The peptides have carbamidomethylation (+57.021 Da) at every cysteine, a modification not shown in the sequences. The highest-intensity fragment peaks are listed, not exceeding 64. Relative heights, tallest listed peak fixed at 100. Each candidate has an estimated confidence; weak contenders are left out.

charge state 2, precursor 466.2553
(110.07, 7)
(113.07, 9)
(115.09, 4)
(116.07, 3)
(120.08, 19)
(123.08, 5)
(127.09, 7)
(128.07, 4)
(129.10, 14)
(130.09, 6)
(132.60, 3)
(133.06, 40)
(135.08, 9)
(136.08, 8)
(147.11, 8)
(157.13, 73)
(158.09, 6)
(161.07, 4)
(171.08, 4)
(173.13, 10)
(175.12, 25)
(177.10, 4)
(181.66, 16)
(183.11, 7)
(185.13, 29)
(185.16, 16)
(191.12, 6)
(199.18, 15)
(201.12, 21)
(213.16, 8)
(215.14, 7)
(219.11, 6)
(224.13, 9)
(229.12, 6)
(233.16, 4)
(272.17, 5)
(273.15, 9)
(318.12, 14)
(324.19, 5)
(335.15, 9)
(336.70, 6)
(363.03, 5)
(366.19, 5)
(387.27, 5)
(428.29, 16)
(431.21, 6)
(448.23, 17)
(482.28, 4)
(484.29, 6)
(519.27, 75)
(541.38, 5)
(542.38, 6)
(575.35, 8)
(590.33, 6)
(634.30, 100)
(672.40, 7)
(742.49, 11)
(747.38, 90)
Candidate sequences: {"ALLDALCR": "99%"}
Chemical formula: C39H70N12O12S
Calculated mass: 930.4957 Da
Explained intensity: 56%
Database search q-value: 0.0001
Protein match: glycine oxidase (thiO, P96261)
Protein's organism: Mycobacterium tuberculosis
Neutral mass: 930.496 Da
Fragment matches: {"a2": 157.13, "y1-NH3": 158.09, "y1": 175.12, "b2": 185.13, "internal-LD-CO": 201.12, "internal-LD": 229.12, "y2-NH3": 318.12, "y2": 335.15, "y3-NH3": 431.21, "y3": 448.23, "y4": 519.27, "y5": 634.30, "y6": 747.38}

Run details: The sample was taken from Mycobacterium tuberculosis H37Rv. The proteins were cleaved with trypsin. Data acquired on Orbitrap Eclipse.